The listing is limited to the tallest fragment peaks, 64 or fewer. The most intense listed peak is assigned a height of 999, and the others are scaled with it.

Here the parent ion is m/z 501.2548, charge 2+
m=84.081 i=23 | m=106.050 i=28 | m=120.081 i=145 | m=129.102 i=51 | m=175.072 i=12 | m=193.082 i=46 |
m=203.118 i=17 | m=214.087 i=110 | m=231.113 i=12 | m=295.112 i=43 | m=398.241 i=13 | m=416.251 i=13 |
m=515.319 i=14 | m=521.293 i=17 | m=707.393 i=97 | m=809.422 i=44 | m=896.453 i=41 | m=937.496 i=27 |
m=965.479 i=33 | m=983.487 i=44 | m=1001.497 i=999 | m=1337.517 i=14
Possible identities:
* FM(ox)SVKTVSS (99%)
Calculated monoisotopic mass: 1000.4899 Da; Precursor mass error: +5.1 ppm; Bond coverage: 4 of 8; Taxon: Homo sapiens
Peaks accounted for: 106.050 -> y1 +S, 193.082 -> y2 +S, 521.293 -> y5 +KTV, 707.393 -> y7 +SV, 295.112 -> b2 +FM(ox), 809.422 -> b7, 896.453 -> b8 +S, 175.072 -> y2-H2O, 231.113 -> b2-CH4SO, 1001.497 -> p, 416.251 -> SVKT internal, 84.081 -> Imm-K-NH3, 120.081 -> Imm-F

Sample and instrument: Biological source: Homo sapiens. Conditions of this sample: run type: fraction series; strain: SK-N-MC expressing HLA-A*02:01; material: cells; health: Ewing sarcoma; treatment: untreated; extract: HLA class I peptides (bb7.2 immunoprecipitation); fraction: 4. Prep note: protease digestion skipped. Instrument used: Orbitrap Fusion.